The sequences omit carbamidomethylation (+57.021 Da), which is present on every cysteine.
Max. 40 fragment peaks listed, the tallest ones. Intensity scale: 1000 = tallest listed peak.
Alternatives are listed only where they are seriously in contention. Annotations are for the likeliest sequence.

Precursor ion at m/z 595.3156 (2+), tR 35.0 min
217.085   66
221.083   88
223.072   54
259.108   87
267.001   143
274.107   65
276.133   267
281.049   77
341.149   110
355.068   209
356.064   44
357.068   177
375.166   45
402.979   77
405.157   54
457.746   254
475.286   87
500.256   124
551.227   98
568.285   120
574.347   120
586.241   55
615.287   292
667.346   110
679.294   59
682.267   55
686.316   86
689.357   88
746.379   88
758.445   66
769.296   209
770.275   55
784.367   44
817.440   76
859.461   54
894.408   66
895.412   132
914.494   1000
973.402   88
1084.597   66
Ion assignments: 475.286 = y4 | 574.347 = y5 +V | 817.440 = y7 +QD | 914.494 = y8 +P | 457.746 = y8++ | 276.133 = b2 +FQ | 259.108 = b2-NH3
Sequence: FQPQDVQVTK (fairly confident)
Modifications: none | Molecular formula: C53H84N14O17 | Monoisotopic mass: 1188.6139 Da | Mass error: +2.3 ppm | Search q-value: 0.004 | Order not shown by the fragments: F1-Q2, Q4-D5, Q7-K10

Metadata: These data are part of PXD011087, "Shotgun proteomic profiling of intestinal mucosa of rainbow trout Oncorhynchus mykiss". Taxon: Oncorhynchus mykiss. Recorded for this sample: material: posterior intestinal mucosa; treatment: Yersinia ruckeri biotype 1 (CSF007-82) bath exposure; time: 3 days post exposure; extract: FASP tryptic digest. Digestion: trypsin. For these measurements the instrument was TripleTOF 5600.